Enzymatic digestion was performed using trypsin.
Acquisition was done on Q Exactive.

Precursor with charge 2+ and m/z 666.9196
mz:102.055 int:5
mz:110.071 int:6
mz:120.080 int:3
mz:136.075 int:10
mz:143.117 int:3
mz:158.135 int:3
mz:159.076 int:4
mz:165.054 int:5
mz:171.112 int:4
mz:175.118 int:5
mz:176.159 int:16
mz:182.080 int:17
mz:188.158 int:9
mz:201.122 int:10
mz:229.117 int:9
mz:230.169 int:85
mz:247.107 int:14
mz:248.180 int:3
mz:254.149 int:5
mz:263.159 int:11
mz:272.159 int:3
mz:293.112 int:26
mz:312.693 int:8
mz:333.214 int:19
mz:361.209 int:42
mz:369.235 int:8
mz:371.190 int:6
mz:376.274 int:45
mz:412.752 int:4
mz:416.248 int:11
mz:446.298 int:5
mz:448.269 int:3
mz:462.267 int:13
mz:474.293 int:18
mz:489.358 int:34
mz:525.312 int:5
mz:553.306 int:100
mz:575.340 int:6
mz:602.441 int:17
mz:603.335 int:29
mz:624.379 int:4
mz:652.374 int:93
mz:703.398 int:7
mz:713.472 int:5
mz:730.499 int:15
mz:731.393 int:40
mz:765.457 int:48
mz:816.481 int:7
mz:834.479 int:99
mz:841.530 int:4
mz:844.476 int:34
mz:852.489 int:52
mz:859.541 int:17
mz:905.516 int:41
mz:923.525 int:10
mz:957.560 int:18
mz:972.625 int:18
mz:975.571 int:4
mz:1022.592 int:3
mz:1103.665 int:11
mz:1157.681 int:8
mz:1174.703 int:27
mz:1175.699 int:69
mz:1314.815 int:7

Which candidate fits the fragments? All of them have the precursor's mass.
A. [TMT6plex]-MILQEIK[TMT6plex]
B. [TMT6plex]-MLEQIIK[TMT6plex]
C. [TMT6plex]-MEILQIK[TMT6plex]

Candidate B. Matches (b and y ions) = 8 for A, 12 for B and 8 for C.

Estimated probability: 99%
Peak assignments:
- 376.274: y1
- 489.358: y2
- 602.441: y3
- 730.499: y4
- 859.541: y5
- 972.625: y6
- 361.209: b1
- 474.293: b2
- 603.335: b3
- 731.393: b4
- 844.476: b5
- 957.560: b6
- 713.472: y4-NH3
- 841.530: y5-H2O
- 333.214: a1
- 446.298: a2
- 575.340: a3
- 703.398: a4
- 816.481: a5
- 371.190: int(LEQ)
- 102.055: E immonium
- 230.169: whole tag